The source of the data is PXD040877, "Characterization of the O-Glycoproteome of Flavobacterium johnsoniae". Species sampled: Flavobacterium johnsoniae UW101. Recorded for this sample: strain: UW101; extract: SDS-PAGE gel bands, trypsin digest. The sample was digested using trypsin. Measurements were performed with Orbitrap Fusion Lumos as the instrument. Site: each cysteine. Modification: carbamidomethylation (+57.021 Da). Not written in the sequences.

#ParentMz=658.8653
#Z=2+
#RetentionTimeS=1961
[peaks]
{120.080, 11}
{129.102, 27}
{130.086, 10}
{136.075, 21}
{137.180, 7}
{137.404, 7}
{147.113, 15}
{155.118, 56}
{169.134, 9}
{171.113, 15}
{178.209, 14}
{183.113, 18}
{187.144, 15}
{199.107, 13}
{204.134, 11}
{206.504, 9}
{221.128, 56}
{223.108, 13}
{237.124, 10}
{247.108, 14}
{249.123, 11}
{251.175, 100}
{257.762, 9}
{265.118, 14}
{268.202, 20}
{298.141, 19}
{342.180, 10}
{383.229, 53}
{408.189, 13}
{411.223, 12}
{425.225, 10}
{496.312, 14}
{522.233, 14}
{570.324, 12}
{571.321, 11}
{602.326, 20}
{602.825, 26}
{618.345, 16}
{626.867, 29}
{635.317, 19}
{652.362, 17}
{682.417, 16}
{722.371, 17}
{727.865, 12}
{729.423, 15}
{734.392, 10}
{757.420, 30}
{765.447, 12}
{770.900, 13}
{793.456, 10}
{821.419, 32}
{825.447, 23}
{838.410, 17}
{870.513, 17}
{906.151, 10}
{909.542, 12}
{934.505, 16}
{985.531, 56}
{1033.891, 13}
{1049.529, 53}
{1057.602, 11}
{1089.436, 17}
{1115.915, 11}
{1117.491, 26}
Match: (+26.02)-IKDISVINNM(+15.99)K (0.80)
Matched peaks: 251.175 b2-NH3+, 985.531 y9-CH4SO+, 383.229 b3+, 1049.529 y9+, 821.419 y7+, 757.420 y7-CH4SO+, 626.867 precursor-CH4SO++, 129.102 y1-H2O+, 268.202 b2+, 635.317 y5+, 682.417 b6+, 934.505 y8+, 147.113 y1+, 496.312 b4+, 522.233 y4+, 408.189 y3+, 909.542 b8+, 571.321 y5-CH4SO+, 342.180 int. INN, 130.086 y1-NH3+, 734.392 y6+